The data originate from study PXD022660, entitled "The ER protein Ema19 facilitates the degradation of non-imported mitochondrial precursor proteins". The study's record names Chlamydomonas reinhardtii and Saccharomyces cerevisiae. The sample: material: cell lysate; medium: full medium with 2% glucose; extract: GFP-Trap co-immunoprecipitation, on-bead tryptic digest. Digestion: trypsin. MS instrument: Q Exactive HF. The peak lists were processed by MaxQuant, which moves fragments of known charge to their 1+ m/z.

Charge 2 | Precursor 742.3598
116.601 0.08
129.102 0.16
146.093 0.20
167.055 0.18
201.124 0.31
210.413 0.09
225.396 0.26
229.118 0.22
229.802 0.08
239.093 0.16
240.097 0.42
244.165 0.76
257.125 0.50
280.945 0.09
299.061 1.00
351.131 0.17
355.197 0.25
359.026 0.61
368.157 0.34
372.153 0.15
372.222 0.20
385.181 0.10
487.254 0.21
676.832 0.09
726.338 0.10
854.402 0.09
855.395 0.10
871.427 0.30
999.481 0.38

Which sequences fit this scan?
VEQQQQQQDQPK
Chance of being right: 99%

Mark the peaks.
244.165 is y2, 372.222 is y3, 487.254 is y4, 871.427 is y7, 999.481 is y8, 229.118 is b2, 129.102 is y1-H2O, 355.197 is y3-NH3, 726.338 is y6-NH3, 854.402 is y7-NH3, 201.124 is a2, 372.153 is internal QQD, 385.181 is internal QQQ

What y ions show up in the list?
y2, y3, y4, y7 and y8.

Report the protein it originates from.
Serine/threonine-protein kinase AKL1 (AKL1, P38080, Saccharomyces cerevisiae), residues 620 to 631.

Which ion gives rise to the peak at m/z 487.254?
The signal at m/z 487.254 is annotated y4: the last 4 residues (DQPK), charge 1+.

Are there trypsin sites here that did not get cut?
Missed cleavages: none.